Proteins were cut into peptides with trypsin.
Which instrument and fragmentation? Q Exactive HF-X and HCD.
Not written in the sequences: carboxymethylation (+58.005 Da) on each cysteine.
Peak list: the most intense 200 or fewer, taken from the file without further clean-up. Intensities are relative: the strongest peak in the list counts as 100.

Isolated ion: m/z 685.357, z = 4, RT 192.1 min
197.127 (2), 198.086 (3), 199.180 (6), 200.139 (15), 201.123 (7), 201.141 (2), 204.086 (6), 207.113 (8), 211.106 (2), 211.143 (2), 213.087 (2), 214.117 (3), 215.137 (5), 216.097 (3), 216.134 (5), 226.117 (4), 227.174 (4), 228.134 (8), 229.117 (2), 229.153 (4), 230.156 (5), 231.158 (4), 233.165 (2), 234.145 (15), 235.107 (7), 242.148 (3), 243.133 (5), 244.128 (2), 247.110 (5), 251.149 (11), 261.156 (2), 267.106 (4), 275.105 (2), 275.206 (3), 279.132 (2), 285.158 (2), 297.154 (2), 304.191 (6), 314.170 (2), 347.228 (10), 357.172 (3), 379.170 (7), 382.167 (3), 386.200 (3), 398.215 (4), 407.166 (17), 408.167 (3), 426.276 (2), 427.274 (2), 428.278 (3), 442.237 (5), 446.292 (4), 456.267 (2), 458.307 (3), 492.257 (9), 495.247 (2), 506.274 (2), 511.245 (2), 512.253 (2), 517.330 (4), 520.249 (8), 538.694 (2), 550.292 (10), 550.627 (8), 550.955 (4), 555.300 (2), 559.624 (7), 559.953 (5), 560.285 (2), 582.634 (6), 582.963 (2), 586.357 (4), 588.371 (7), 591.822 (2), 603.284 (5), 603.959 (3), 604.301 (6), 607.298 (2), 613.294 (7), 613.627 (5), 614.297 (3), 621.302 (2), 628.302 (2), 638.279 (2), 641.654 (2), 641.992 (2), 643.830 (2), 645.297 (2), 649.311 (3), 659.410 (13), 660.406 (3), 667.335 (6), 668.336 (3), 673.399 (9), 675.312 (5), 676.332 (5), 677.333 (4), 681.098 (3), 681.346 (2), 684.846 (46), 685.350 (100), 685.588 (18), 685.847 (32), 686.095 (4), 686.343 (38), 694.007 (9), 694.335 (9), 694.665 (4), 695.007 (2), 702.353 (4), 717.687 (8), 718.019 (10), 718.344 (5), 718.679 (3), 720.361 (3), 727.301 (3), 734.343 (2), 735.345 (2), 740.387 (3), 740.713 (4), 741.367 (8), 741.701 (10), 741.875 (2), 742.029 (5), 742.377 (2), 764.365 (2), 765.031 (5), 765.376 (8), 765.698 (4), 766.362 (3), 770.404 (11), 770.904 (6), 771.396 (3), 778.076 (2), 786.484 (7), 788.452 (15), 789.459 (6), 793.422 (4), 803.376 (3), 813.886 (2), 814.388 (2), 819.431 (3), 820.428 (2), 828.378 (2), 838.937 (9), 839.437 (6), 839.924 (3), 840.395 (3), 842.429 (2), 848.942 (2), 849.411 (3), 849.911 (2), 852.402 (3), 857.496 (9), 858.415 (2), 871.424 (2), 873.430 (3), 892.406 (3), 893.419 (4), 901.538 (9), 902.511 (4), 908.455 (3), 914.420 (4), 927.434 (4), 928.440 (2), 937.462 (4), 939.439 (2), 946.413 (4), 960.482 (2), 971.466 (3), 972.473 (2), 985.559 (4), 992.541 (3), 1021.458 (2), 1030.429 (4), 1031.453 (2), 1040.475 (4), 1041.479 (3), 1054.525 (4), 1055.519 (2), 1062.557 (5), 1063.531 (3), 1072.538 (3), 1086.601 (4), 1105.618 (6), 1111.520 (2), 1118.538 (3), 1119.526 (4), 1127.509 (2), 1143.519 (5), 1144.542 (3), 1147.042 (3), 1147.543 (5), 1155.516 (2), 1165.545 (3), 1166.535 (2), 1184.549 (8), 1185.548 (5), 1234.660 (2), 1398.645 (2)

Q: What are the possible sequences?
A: [Gln->pyro-Glu]-QGTHITVVSHSRPVGHCLEAAAVLSK [99%]

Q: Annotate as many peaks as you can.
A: 204.086 b4²⁺, 214.117 int. AAA, 215.137 y4-NH3²⁺, 216.134 y2-H2O, 234.145 y2, 242.148 int. AAV, 314.170 int. LEA, 347.228 y3, 379.170 a4, 407.166 b4, 408.167 b4 iso1, 428.278 y4-H2O, 446.292 y4, 492.257 a5, 517.330 y5, 520.249 b5, 559.624 b16³⁺, 588.371 y6, 603.284 b6-H2O, 613.294 b17³⁺, 613.627 b17³⁺ iso1, 621.302 b6, 643.830 b12²⁺, 659.410 y7, 681.098 precursor-NH3⁴⁺, 681.346 precursor-NH3⁴⁺ iso1, 694.007 b19³⁺, 694.335 b19³⁺ iso1, 694.665 b19³⁺ iso2, 702.353 b7-H2O, 717.687 b20³⁺, 718.019 b20³⁺ iso1, 720.361 b7, 740.387 y21³⁺, 741.367 b21³⁺, 741.701 b21³⁺ iso1, 742.029 b21³⁺ iso2, 765.031 b22³⁺, 770.404 b15²⁺, 770.904 b15²⁺ iso1, 778.076 y22³⁺, 788.452 y8, 789.459 y8 iso1, 819.431 b8, 820.428 b8 iso1, 838.937 b16²⁺, 839.437 b16²⁺ iso1, 839.924 y16-NH3²⁺, 901.538 y9, 908.455 y17-NH3²⁺, 960.482 y18²⁺, 1062.557 y10, 1111.520 b21²⁺, 1147.042 b22²⁺, 1147.543 b22²⁺ iso1

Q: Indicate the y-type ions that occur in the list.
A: y2, y3, y4, y5, y6, y7, y8, y9, y10, y18, y21 and y22.

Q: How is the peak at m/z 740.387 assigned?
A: It is y21³⁺ at m/z 740.387: the last 21 residues (TVVSHSRPVGHCLEAAAVLSK), charge 3+.

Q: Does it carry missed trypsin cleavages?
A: It has none.